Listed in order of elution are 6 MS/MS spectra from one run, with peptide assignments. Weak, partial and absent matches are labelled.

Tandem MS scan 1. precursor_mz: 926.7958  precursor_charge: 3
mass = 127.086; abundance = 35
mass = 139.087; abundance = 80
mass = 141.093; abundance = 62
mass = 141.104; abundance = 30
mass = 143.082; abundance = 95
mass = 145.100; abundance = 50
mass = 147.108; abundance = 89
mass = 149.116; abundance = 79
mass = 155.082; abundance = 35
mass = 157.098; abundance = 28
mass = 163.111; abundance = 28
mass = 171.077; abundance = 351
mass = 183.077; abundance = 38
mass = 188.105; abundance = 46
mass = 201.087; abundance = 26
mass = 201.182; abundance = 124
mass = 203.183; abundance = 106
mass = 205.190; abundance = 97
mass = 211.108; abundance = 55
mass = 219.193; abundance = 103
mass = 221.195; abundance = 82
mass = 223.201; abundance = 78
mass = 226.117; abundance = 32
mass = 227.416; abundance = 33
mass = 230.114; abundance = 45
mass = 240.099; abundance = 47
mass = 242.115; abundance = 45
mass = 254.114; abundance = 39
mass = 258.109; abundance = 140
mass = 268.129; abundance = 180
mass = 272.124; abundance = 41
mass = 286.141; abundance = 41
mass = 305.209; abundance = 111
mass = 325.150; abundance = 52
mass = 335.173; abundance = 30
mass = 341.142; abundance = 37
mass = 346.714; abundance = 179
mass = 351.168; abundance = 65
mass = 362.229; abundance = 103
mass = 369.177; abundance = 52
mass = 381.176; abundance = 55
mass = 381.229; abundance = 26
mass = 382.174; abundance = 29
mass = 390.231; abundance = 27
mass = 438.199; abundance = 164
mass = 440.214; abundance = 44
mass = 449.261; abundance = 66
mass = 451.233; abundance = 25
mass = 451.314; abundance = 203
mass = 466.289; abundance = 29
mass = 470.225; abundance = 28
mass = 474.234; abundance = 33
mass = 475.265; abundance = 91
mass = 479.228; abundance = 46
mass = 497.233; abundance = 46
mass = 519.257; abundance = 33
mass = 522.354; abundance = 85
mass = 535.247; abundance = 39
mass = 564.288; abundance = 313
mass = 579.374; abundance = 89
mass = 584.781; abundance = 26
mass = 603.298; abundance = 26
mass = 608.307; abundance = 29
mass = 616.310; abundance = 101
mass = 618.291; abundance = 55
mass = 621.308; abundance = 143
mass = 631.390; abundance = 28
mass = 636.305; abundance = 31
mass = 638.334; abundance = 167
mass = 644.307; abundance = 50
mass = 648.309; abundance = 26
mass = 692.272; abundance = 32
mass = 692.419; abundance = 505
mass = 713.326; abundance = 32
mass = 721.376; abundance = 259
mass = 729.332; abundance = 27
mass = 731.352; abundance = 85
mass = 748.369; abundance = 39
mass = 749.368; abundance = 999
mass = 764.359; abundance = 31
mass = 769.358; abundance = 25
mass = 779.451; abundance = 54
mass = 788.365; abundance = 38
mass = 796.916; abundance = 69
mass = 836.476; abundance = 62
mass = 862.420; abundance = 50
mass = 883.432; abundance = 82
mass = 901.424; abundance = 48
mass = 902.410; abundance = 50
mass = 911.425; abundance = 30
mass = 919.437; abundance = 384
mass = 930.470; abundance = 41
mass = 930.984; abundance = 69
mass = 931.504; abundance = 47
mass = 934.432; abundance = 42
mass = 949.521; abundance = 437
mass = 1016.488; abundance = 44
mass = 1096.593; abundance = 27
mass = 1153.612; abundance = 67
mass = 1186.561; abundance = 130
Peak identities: 451.314 y1, 522.354 y2, 579.374 y3, 692.419 y4, 346.714 y4++, 779.451 y5, 390.231 y5++, 836.476 y6, 949.521 y7, 475.265 y7++, 1096.593 y8, 1153.612 y9, 796.916 y14++, 930.470 y17++, 362.229 b1, 449.261 b2, 564.288 b3, 621.308 b4, 749.368 b5, 862.420 b6, 919.437 b7, 1016.488 b8, 1186.561 b10, 381.229 y5-H2O++, 931.504 y7-H2O, 603.298 b4-H2O, 731.352 b5-H2O, 901.424 b7-H2O, 902.410 b7-NH3, 721.376 a5, 127.086 GP-CO internal, 143.082 P[Oxidation]G-CO internal, 155.082 GP internal, 171.077 P[Oxidation]G internal, 183.077 SP[Oxidation]-H2O internal, 201.087 SP[Oxidation] internal, 211.108 PP[Oxidation] internal, 230.114 GTA internal, 254.114 P[Oxidation]GT-H2O internal, 258.109 P[Oxidation]GS internal, 268.129 P[Oxidation]GP internal, 272.124 P[Oxidation]GT internal, 325.150 GPP[Oxidation]G internal, 369.177 PP[Oxidation]GT internal, 381.176 P[Oxidation]GPP[Oxidation] internal, 438.199 P[Oxidation]GPP[Oxidation]G internal, 440.214 PP[Oxidation]GTA internal, 497.233 PP[Oxidation]GTAG internal, 535.247 P[Oxidation]GPP[Oxidation]GP internal, 305.209 intact tag
Peptide matches:
- [iTRAQ8plex]-GSDGQP[Oxidation]GPP[Oxidation]GPP[Oxidation]GTAGFP[Oxidation]GSP[Oxidation]GAK[iTRAQ8plex]: 0.70
- another sequence or form: 0.30

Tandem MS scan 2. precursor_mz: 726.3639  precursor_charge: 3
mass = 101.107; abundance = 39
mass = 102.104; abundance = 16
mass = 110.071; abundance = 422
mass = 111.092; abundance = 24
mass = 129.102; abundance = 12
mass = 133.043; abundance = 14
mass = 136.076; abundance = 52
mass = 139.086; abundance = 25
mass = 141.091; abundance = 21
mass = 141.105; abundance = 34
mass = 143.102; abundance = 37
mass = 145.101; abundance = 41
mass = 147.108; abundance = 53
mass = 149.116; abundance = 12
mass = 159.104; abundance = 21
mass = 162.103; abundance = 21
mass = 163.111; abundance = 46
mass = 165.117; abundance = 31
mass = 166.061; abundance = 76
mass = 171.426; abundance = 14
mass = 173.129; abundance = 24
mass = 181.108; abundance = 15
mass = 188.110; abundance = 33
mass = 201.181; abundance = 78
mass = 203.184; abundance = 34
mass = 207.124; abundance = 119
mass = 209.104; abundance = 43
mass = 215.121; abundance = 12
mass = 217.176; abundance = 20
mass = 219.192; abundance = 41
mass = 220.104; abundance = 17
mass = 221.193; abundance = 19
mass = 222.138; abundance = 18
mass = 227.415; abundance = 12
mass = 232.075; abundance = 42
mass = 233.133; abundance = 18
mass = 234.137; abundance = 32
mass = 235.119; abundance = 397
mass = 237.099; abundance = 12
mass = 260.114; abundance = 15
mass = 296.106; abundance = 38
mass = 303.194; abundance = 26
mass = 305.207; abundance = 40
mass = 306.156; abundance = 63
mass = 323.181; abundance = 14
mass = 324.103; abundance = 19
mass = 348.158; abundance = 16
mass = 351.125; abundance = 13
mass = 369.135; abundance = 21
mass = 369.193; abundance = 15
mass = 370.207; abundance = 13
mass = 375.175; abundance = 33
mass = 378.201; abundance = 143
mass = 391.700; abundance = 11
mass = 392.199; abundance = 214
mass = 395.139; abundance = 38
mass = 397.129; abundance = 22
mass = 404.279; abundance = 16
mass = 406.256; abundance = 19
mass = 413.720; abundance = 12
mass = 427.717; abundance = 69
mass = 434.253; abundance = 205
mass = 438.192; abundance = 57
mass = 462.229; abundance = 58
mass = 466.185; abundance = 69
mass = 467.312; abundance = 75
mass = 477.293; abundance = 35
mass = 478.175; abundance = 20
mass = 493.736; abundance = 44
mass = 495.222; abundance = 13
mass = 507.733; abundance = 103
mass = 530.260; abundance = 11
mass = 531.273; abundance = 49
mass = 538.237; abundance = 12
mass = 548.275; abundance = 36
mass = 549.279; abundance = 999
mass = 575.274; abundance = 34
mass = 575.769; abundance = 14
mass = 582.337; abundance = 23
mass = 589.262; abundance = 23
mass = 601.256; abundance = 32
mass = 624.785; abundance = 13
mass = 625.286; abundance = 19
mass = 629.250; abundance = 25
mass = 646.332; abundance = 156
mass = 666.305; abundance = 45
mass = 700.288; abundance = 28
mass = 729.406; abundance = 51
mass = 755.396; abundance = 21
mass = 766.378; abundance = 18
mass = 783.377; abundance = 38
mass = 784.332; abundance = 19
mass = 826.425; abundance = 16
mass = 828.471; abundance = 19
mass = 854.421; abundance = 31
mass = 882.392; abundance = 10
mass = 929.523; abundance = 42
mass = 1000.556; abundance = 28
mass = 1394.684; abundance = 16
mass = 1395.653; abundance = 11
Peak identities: no ion series assigned
Peptide matches: not identified

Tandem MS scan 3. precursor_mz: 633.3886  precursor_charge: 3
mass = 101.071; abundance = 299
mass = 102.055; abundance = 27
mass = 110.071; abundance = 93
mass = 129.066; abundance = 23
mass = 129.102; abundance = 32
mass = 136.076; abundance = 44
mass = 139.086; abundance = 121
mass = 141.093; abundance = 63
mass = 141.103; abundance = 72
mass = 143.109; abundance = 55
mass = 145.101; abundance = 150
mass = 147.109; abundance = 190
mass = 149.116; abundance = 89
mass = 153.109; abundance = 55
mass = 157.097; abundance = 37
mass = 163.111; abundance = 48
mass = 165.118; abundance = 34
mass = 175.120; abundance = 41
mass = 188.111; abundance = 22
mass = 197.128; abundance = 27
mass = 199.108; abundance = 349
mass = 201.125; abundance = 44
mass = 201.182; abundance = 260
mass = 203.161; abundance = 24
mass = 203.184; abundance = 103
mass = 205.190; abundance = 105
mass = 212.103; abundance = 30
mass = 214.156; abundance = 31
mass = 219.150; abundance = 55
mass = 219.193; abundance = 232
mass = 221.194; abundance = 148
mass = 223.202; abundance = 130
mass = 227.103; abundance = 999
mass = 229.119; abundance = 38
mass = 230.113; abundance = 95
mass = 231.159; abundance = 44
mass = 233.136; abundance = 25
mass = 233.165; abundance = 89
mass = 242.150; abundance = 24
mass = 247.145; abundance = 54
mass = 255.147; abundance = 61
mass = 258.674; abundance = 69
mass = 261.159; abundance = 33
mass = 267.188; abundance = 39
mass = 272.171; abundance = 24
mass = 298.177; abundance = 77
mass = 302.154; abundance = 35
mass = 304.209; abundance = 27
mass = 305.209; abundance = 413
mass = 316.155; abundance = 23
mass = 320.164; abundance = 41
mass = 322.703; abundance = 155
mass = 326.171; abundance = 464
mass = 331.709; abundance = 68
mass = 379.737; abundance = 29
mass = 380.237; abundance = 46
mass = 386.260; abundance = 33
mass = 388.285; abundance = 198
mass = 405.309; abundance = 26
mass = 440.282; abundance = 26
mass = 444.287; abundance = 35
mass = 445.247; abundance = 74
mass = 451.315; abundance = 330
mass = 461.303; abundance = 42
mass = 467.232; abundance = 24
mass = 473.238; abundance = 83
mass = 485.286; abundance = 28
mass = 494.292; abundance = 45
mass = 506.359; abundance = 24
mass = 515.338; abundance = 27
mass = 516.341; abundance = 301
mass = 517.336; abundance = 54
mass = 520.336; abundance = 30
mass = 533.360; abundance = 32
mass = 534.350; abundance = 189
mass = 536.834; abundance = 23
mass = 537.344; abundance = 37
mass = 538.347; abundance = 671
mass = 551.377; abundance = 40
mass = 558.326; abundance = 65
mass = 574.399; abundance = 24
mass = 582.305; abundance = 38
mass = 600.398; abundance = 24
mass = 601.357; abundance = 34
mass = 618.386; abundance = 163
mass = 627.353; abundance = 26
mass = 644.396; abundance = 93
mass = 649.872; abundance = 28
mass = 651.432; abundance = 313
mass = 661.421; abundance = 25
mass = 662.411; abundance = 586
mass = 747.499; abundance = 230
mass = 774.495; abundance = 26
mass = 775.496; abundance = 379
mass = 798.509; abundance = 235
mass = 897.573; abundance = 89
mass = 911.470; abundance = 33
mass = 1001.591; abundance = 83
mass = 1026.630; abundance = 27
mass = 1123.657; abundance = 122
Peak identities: 451.315 y1, 538.347 y2, 651.432 y3, 798.509 y4, 897.573 y5, 1123.657 y7, 534.350 b2, 662.411 b3, 331.709 b3++, 775.496 b4, 1001.591 b6, 520.336 y2-H2O, 440.282 y5-H2O++, 516.341 b2-H2O, 517.336 b2-NH3, 258.674 b2-H2O++, 644.396 b3-H2O, 322.703 b3-H2O++, 379.737 b4-NH3++, 405.309 a1, 506.359 a2, 747.499 a4, 326.171 PEV internal, 473.238 PEVF internal, 101.071 imm. Q, 102.055 imm. E, 305.209 intact tag
Peptide matches:
- K[iTRAQ8plex]TQIPEVFLSK[iTRAQ8plex]: 0.98
Backbone bonds with an ion: 8 of 10 | Order taken from the database: K1-T2, P5-E6

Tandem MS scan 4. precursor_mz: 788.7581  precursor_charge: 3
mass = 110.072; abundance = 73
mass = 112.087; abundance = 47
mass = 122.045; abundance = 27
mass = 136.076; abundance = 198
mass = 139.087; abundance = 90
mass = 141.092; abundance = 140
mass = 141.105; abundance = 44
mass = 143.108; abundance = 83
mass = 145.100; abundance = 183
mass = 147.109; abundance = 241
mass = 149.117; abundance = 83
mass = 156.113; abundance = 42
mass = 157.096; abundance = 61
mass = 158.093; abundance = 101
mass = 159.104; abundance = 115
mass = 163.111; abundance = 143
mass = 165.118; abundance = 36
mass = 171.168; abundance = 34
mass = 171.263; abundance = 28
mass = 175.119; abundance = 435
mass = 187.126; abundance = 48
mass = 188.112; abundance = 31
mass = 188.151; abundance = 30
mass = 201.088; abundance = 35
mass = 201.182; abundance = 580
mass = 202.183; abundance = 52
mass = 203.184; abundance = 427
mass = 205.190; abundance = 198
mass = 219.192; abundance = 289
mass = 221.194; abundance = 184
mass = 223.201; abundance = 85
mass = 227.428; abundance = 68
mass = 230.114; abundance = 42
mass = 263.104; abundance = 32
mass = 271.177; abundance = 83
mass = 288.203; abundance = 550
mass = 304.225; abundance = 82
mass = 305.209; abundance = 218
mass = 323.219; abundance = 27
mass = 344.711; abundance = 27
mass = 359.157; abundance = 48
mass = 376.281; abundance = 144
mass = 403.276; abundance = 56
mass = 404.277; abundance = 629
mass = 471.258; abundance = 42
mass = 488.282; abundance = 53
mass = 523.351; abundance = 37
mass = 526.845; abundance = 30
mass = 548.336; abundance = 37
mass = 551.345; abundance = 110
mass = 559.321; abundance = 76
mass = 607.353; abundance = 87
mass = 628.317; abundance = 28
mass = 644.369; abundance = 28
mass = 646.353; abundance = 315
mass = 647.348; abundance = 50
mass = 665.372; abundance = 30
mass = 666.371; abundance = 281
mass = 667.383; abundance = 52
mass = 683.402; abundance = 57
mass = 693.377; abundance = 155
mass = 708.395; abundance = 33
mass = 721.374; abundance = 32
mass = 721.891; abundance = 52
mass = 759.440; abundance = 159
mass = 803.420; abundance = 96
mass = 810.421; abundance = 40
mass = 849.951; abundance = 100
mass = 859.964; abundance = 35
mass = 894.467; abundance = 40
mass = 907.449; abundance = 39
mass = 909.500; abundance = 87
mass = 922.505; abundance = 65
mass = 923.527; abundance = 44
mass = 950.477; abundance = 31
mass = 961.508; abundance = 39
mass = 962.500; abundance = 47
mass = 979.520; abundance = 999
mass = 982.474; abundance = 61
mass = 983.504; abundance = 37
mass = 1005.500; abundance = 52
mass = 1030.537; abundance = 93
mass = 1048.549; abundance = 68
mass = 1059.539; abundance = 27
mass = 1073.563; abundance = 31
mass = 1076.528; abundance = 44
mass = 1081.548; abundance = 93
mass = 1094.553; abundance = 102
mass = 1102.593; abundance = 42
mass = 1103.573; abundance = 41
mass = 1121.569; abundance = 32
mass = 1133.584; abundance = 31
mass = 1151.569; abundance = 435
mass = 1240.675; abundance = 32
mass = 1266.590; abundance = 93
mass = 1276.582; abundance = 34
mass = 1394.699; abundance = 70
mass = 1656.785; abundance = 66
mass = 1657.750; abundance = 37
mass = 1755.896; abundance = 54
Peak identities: 175.119 y1, 288.203 y2, 488.282 y4, 559.321 y5, 646.353 y6, 759.440 y7, 922.505 y8, 979.520 y9, 1094.553 y10, 1151.569 y11, 1266.590 y12, 849.951 y13++, 907.449 y14++, 404.277 b1, 551.345 b2, 666.371 b3, 607.353 b5++, 693.377 b7++, 721.891 b8++, 803.420 b9++, 859.964 b10++, 158.093 y1-NH3, 271.177 y2-NH3, 471.258 y4-NH3, 961.508 y9-H2O, 962.500 y9-NH3, 1076.528 y10-H2O, 894.467 b11-H2O++, 1030.537 b14-NH3++, 376.281 a1, 523.351 a2, 201.088 AE internal, 230.114 SAA internal, 263.104 FD internal, 359.157 SAAE internal, 548.336 DK[iTRAQ8plex] internal, 112.087 imm. R-NH3, 136.076 imm. Y
Peptide matches:
- [iTRAQ8plex]-VFDK[iTRAQ8plex]DGN[Deamidated]GYISAAELR: 0.99
Backbone bonds with an ion: 14 of 15 | Order taken from the database: A13-E14

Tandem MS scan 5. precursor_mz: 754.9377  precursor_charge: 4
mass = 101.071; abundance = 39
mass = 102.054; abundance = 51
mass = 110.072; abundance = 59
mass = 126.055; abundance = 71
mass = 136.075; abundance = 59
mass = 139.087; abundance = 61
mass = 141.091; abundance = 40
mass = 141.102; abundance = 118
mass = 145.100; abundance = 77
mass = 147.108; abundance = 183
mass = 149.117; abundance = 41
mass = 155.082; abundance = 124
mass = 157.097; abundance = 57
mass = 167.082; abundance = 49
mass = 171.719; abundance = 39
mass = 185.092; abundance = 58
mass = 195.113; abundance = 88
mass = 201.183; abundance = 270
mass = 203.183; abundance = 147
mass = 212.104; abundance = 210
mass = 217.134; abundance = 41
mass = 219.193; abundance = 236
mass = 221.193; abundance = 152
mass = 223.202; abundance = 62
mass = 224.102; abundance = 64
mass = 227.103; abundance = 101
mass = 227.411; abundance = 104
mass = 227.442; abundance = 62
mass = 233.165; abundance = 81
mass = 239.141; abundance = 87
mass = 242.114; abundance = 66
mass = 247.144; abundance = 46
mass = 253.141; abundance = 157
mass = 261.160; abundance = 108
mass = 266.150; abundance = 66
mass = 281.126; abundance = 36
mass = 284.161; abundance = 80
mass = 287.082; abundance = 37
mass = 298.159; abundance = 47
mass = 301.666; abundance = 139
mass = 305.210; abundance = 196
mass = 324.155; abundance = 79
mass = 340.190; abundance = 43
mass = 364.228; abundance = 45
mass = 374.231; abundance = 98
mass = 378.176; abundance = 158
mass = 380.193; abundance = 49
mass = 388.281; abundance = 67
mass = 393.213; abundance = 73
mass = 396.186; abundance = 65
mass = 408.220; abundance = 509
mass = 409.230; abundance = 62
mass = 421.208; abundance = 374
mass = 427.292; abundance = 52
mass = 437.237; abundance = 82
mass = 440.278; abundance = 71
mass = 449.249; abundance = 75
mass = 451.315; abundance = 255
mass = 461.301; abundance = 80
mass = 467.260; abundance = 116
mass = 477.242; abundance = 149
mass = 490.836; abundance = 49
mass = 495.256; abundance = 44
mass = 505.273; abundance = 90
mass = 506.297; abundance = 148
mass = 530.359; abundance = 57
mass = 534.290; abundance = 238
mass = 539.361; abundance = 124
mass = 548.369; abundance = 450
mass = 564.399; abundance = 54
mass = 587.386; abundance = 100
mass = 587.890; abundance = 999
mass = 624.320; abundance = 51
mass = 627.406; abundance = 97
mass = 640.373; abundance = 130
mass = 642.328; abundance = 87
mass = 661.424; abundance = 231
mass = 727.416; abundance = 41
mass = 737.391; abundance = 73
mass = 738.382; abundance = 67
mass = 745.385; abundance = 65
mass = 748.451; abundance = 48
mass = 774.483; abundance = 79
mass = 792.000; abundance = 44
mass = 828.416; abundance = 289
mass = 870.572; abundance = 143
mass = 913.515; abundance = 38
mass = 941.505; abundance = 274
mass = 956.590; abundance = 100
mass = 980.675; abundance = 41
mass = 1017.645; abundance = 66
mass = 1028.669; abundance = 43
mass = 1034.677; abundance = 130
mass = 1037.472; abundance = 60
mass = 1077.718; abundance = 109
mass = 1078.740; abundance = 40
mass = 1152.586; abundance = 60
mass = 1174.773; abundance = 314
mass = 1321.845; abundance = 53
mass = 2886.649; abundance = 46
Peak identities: 451.315 y1, 548.369 y2, 980.675 y3, 490.836 y3++, 1077.718 y4, 539.361 y4++, 1174.773 y5, 587.890 y5++, 1321.845 y6, 661.424 y6++, 408.220 b1, 505.273 b2, 828.416 b5, 941.505 b6, 1152.586 b9, 530.359 y2-H2O, 913.515 a6, 212.104 PGG internal, 224.102 GPS-H2O internal, 242.114 GPS internal, 266.150 PSV-H2O internal, 284.161 PSV internal, 324.155 PPE internal, 396.186 PGGPS internal, 421.208 PPPE internal, 437.237 PPEL internal, 495.256 PGGPSV internal, 534.290 PPPEL internal, 774.483 FPPK[iTRAQ8plex] internal, 102.054 imm. E, 305.210 intact tag
Peptide matches:
- [iTRAQ8plex]-CPPPELPGGPSVFIFPPK[iTRAQ8plex]PK[iTRAQ8plex]: 0.99
Backbone bonds with an ion: 11 of 19 | Order taken from the database: P3-E5, P7-G9, P10-I14

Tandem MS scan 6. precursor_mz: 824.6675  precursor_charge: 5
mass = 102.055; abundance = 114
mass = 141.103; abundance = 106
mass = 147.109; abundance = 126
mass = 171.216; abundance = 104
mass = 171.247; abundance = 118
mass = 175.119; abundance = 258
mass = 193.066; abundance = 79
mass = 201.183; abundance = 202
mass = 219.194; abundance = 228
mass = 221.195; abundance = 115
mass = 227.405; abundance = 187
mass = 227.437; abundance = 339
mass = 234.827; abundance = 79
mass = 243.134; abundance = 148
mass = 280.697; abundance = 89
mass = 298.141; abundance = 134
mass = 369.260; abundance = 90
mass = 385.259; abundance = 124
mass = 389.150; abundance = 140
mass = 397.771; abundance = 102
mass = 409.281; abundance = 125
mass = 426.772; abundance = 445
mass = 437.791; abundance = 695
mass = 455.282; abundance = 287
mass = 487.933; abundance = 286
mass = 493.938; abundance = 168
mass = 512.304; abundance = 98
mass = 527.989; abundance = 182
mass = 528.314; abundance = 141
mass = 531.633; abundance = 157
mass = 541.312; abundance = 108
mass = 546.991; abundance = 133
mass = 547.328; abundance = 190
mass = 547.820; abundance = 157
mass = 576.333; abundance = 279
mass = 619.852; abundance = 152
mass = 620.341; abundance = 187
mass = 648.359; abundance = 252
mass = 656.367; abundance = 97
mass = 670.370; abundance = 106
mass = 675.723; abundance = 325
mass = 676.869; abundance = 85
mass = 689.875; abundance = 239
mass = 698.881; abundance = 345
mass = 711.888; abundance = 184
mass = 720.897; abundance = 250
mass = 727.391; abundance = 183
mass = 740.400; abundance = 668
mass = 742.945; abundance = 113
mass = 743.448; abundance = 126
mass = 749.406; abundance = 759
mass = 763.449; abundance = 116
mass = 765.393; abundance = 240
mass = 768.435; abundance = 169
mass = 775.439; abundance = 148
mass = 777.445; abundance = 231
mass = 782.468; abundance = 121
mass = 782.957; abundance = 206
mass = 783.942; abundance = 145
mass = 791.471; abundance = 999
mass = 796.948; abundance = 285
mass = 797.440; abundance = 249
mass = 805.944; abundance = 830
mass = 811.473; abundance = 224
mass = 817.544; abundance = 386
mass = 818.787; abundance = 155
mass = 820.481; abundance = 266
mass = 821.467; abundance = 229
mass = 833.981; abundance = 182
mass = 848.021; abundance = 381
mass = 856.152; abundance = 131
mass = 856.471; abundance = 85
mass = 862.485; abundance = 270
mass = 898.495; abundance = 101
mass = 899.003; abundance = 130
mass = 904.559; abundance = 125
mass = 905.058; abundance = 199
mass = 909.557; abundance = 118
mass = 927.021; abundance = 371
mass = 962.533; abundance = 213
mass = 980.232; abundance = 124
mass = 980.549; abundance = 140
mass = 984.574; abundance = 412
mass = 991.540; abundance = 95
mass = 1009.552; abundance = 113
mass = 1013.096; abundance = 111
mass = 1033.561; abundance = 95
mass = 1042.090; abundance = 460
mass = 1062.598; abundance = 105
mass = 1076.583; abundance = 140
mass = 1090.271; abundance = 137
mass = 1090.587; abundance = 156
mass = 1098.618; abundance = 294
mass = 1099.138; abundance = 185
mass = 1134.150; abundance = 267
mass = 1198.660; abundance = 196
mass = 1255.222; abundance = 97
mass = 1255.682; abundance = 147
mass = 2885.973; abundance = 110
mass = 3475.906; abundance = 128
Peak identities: no ion series assigned
Peptide matches: unidentified

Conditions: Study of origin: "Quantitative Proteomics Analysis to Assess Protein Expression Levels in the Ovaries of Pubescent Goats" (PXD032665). Sample from Capra hircus. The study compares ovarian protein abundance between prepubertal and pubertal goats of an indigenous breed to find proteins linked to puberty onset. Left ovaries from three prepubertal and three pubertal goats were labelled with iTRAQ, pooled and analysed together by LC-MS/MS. Sample conditions: strain: Anhui white goat; material: ovary; itraq mix: prepubertal and pubertal ovaries. The proteins were cleaved with trypsin. Mass spectrometer: Q Exactive HF.